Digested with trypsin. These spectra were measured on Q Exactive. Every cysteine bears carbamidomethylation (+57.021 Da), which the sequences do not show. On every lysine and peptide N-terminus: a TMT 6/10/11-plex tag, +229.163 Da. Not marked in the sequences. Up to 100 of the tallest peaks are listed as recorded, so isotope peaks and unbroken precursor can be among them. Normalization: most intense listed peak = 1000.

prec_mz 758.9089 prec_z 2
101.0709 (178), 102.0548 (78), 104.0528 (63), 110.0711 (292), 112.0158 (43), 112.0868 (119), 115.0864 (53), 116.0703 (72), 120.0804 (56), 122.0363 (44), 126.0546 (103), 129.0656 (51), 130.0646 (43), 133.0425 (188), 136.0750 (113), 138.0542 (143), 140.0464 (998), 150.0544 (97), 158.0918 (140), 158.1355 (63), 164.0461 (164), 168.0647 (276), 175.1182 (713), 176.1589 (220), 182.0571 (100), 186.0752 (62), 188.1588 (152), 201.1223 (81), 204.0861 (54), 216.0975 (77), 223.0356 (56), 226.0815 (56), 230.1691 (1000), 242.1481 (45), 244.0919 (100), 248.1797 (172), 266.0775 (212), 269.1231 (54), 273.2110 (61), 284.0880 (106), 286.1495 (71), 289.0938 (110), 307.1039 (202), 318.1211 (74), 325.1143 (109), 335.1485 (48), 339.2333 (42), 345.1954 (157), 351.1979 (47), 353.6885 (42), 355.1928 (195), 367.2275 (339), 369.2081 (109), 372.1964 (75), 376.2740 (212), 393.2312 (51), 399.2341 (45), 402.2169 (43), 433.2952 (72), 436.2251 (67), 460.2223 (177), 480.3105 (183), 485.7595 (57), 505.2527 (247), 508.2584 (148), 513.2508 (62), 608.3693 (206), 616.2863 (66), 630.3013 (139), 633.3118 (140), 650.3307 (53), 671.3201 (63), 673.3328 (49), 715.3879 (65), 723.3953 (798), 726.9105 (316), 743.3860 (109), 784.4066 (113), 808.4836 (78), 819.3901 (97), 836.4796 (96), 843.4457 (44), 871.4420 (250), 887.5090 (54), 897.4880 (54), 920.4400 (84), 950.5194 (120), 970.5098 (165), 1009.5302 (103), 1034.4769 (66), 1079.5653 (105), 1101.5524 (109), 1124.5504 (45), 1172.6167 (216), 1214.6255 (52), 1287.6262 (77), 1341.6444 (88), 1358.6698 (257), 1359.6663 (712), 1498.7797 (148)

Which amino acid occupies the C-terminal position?
Arginine, i.e. R.

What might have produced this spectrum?
N[Deamidated]GNNLQVMLQR (near certain)

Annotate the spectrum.
101.0709 imm Q, 104.0528 imm M, 112.0868 imm R-NH3, 158.0918 y1-NH3, 175.1182 y1, 230.1691 intact tag, 286.1495 y2-NH3, 345.1954 b1, 399.2341 y3-NH3, 402.2169 b2, 630.3013 b4, 715.3879 a5, 743.3860 b5, 843.4457 a6, 871.4420 b6, 887.5090 y7, 970.5098 b7, 1101.5524 b8, 1172.6167 y10, 1214.6255 b9

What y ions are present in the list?
y1, y7 and y10.

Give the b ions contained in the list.
b1, b2, b4, b5, b6, b7, b8 and b9.

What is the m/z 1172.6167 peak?
m/z 1172.6167 is assigned as y10, that is, the last 10 residues (GNNLQVMLQR), charge 1+.

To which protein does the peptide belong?
Phosphofurin acidic cluster sorting protein 1/2 N-terminal C2 domain-containing protein (NEMVEDRAFT_v1g128421, A7SR63), residues 86 to 96.